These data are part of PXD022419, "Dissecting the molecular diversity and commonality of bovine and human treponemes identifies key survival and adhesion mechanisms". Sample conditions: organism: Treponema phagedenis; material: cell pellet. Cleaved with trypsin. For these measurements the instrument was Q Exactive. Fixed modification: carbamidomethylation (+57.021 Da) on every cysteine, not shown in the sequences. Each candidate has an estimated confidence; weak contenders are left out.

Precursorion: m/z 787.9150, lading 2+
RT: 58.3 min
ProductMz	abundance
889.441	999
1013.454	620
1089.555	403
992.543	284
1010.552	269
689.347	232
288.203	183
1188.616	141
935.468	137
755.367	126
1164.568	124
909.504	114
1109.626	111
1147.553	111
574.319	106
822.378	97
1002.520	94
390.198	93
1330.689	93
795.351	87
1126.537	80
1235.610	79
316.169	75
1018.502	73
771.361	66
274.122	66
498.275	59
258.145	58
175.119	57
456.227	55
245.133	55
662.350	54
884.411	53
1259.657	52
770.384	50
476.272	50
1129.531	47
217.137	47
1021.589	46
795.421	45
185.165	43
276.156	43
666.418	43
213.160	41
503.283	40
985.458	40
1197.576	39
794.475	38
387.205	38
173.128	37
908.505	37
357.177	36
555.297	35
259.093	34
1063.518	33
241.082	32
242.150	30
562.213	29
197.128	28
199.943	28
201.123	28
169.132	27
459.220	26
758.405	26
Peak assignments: 175.119 -> y_1, 889.441 -> y_7, 1002.520 -> y_8, 1089.555 -> y_9, 1188.616 -> y_10, 1259.657 -> y_11, 1330.689 -> y_12, 245.133 -> b_2, 316.169 -> b_3, 387.205 -> b_4, 555.297 -> b_6-H2O, 217.137 -> a_2, 242.150 -> AAV internal, 258.145 -> AVS internal, 274.122 -> MAA internal
Best candidate: IMAAVSIPVMAK(+27.99)CR, 85%
Chemical formula: C67H119N19O18S3 | Intensity explained: 35% | Cleavages seen: 7 of 13 | From protein: Pyridoxal 5'-phosphate synthase subunit PdxS (pdxS, A0A0B7GZH6) | Position in protein: 64-77 | Stretches of unproven order: I1-M2, P8-C13